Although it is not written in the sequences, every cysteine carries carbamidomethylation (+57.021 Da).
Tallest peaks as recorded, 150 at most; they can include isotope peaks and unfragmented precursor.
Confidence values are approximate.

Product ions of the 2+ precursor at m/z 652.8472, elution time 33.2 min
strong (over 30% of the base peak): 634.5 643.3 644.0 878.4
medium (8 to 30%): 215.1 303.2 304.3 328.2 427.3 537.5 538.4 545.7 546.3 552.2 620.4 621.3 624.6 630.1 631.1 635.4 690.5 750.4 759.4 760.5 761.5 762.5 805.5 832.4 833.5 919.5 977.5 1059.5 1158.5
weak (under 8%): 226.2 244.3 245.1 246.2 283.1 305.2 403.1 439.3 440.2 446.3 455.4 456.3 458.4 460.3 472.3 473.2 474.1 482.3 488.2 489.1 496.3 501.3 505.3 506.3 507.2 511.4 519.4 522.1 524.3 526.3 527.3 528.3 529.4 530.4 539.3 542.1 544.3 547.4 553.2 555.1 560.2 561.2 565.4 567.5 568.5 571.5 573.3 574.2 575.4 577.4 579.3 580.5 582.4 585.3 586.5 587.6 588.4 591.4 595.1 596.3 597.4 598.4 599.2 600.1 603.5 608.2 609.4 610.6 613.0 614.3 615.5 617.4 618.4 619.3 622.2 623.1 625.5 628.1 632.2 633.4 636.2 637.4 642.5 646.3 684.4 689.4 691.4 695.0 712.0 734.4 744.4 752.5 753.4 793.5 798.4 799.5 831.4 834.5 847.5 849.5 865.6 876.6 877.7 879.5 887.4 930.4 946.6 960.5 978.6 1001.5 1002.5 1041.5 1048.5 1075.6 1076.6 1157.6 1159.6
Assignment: DVLVQEM[Oxidation]EVVK
How sure: 0.99
Alternatives: none in contention
Chemical formula: C56H97N13O20S
Theoretical neutral mass: 1303.6694 Da
Mass error: +8.0 ppm
Share of listed intensity explained: 27%
Backbone bonds with an ion: 8 of 10
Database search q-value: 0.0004
Specificity: one end was not made by the enzyme
Residues the ladder does not order: D1-V2, E8-V9
Peak assignments: 215.1 b2 | 246.2 y2 | 328.2 b3 | 427.3 b4 | 456.3 y4-H2O | 545.7 y9++ | 644.0 parent-H2O++ | 684.4 b6 | 750.4 y6 | 831.4 b7 | 878.4 y7 | 879.5 y7 isotope | 977.5 y8 | 978.6 y8 isotope | 1041.5 b9-H2O | 1059.5 b9 | 1158.5 b10 | 1159.6 b10 isotope

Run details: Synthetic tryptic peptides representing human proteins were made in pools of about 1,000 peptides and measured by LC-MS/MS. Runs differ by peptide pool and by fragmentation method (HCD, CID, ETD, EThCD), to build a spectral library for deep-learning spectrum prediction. The instrument in this experiment was Orbitrap Fusion ETD; ions were fragmented by CID. Fragment tolerance: 0.5 m/z. Material: synthetic peptides.